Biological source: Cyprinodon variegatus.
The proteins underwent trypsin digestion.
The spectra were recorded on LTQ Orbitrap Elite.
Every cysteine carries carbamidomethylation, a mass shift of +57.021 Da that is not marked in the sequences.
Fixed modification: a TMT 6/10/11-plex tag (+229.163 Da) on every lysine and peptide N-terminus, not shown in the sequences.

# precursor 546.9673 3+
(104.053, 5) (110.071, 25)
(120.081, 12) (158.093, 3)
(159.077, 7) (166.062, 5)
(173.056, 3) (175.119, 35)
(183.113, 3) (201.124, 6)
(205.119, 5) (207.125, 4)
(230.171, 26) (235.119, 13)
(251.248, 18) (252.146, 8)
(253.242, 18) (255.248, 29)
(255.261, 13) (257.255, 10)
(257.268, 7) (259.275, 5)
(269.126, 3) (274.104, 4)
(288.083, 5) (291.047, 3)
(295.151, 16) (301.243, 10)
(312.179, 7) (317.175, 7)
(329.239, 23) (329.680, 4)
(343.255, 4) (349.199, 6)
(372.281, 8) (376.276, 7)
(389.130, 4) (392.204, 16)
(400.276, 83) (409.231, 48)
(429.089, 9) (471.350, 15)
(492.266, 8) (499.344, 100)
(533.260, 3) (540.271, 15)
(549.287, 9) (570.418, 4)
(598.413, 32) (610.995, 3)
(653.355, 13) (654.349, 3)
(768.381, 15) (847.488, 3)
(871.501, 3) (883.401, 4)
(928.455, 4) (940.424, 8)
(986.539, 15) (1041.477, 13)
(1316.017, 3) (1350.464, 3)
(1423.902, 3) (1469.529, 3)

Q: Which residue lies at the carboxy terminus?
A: The residue is arginine (R).

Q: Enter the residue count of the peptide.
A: Its length is 13 residues.

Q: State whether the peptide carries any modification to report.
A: No.

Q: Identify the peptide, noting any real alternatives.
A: VAVVTGDDLMPHR
Posterior probability: 0.99

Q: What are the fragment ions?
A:
- b3, 499.34
- b2, 400.28
- y3, 409.23
- y1, 175.12
- b4, 598.41
- intact tag, 230.17
- immonium H, 110.07
- b1, 329.24
- y3-NH3, 392.20
- y2-NH3, 295.15
- a3, 471.35
- y4, 540.27
- b8, 986.54
- y6, 768.38
- y5, 653.36
- y9, 1041.48
- internal PH, 235.12
- a1, 301.24
- a2, 372.28
- y8, 940.42
- y2, 312.18
- internal TG, 159.08
- internal VT, 201.12
- internal GDD, 288.08
- immonium M, 104.05
- y3^2+, 205.12
- internal TGD, 274.10
- internal PH-CO, 207.13
- a4, 570.42
- internal TGDD, 389.13
- y1-NH3, 158.09
- internal GD, 173.06
- b7, 871.50
- internal VT-H2O, 183.11

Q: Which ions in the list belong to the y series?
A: y1, y2, y3, y4, y5, y6, y8 and y9.

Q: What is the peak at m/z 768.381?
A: The m/z 768.381 peak is y6, meaning the last 6 residues (DLMPHR), charge 1+.

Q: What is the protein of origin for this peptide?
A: Si:ch73-132f6.5 (A0A3Q2DGP9), residues 167 to 179.

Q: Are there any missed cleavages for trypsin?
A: Zero missed sites.